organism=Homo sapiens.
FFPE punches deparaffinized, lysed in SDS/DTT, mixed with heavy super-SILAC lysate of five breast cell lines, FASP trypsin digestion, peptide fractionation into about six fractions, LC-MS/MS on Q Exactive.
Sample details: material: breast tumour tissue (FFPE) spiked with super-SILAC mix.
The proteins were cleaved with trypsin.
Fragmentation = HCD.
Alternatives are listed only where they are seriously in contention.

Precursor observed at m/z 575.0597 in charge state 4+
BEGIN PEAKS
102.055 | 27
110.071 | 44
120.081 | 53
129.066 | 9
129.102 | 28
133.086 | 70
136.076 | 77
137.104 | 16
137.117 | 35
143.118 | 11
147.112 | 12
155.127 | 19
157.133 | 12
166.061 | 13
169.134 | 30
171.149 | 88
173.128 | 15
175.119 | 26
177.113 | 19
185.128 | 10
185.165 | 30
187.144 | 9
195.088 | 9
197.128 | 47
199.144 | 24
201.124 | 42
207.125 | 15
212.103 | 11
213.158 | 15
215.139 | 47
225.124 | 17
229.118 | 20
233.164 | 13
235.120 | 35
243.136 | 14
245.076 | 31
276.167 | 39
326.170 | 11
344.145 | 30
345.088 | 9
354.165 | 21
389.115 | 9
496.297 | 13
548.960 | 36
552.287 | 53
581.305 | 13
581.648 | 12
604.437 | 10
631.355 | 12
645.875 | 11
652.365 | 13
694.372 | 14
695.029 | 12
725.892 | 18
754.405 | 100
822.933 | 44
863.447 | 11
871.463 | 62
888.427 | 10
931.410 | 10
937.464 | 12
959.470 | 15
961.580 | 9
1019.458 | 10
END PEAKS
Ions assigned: 175.119 (y(1)), 276.167 (y(2)), 326.170 (y(8) 3+), 652.365 (y(11) 2+), 725.892 (y(12) 2+), 754.405 (y(13) 2+), 822.933 (y(14) 2+), 548.960 (y(14) 3+), 871.463 (y(15) 2+), 581.305 (y(15) 3+), 199.144 (b(2)), 888.427 (y(7)-NH3), 959.470 (y(8)-NH3), 171.149 (a(2)), 344.145 (internal VED), 102.055 (imm. E), 110.071 (imm. H), 120.081 (imm. F)
Best hit: VVEDLPHGFLTLAALC(cam)RETR 90%
Mods: carbamidomethylation on C16
Calculated mass: 2296.1998 Da
Explained intensity: 41%
Bonds covered: 9 of 19
Residues whose order the peaks leave open: E3-L5, L10-L12, A13-E18